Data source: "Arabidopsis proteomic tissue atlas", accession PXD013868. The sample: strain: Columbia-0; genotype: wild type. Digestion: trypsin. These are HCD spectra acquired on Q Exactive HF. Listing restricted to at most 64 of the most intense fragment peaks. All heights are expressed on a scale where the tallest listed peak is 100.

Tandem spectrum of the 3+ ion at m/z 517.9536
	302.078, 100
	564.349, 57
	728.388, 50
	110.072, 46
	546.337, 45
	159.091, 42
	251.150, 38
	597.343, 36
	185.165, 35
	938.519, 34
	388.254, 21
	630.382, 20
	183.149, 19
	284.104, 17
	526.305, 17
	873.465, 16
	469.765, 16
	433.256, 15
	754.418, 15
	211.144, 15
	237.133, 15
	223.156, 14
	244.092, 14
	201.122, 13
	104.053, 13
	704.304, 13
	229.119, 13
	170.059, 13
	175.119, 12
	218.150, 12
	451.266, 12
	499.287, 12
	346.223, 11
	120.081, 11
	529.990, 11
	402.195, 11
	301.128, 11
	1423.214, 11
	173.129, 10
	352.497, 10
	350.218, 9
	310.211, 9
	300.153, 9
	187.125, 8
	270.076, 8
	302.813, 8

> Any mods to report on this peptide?
No, none to report.

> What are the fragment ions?
y_1 175.119; y_4 526.305; y_5 597.343; y_6 728.388; y_8 938.519; y_8^2 469.765; b_2 301.128; b_2-17 284.104; imm(M) 104.053; imm(H) 110.072; imm(W) 159.091

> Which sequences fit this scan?
WNLSLPIMATLHR
Estimated probability: 99%

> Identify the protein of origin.
Pre-mRNA-processing-splicing factor 8A (PRP8A, Q9SSD2), residues 251 to 263 (other genes whose proteins hold it: 2).

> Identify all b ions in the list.
b2.

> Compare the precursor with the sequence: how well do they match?
Expected m/z 517.9537; deviation -0.1 ppm.